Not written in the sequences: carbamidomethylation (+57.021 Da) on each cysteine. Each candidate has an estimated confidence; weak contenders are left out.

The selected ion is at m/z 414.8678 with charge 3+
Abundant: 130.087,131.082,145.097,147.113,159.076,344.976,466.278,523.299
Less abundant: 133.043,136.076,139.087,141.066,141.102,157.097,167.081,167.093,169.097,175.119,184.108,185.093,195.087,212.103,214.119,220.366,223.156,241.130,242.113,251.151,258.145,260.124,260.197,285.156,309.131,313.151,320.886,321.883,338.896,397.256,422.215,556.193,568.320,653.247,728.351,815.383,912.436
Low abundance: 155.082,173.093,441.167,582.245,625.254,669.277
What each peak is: 147.11: y1, 260.20: y2, 397.26: y3, 568.32: y5, 728.35: y6, 815.38: y7, 912.44: y8, 159.08: b2, 260.12: b3, 130.09: y1-NH3, 141.07: b2-H2O, 242.11: b3-H2O, 313.15: b4-H2O, 131.08: a2, 309.13: GNH internal, 422.22: GNHI internal, 653.25: PSCGNH internal, 133.04: C(cam) immonium
Ranked matches:
  TGTAPSCGNHIK (near certain)
PTMs: only the fixed ones
Formula: C50H83N17O18S
Theoretical neutral mass: 1241.5823 Da
Precursor error: -0.6 ppm
Share of listed intensity explained: 43%
Bonds covered: 9 of 11
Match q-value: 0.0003
From protein: Coronin (CORO7, F7ALQ9)
Residues: 28-39
Measured neutral mass: 1241.582 Da

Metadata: The sample under study is from Equus caballus. Synovial fluid treated with hyaluronidase, low-abundance proteins enriched with ProteoMiner beads, on-bead trypsin digestion with RapiGest; nano-LC C18 2 h gradient, Q Exactive HF positive DDA top12 HCD; Progenesis QI label-free quantification. Sample details: material: synovial fluid; health: healthy; collection: post mortem, abattoir; extract: ProteoMiner low-abundance protein enrichment, on-bead tryptic digest. The proteins were cleaved with trypsin.